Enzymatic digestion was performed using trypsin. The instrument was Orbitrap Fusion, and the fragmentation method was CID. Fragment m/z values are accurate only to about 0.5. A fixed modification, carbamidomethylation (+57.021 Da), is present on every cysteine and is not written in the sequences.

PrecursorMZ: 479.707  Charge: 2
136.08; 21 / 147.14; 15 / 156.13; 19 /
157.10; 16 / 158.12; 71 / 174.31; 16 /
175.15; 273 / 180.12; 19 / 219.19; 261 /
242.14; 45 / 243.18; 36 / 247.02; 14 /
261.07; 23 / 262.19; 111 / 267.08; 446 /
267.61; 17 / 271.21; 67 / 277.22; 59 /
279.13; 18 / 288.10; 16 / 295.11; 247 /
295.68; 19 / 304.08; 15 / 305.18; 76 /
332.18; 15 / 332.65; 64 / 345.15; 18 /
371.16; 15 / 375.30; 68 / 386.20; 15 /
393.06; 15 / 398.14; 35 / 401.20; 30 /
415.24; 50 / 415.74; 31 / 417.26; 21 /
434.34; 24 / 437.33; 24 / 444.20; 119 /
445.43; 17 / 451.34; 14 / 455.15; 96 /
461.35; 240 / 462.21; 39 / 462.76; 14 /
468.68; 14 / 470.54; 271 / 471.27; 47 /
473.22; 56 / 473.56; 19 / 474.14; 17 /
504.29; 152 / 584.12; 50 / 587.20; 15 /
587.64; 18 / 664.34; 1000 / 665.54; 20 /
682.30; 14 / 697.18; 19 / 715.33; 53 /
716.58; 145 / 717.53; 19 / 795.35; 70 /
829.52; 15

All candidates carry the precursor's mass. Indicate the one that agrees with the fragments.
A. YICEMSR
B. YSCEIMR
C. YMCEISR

C fits best. The b and y ion matches total 9 for A, 3 for B and 12 for C.

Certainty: near certain, 99%
Peaks accounted for:
175.15 → y1 +R
262.19 → y2 +S
375.30 → y3 +I
504.29 → y4 +E
664.34 → y5 +C
332.65 → y5 2+
795.35 → y6 +M
398.14 → y6 2+
295.11 → b2 +YM
455.15 → b3 +C
584.12 → b4 +E
158.12 → y1-NH3
277.22 → b2-H2O
267.08 → a2
470.54 → parent-H2O 2+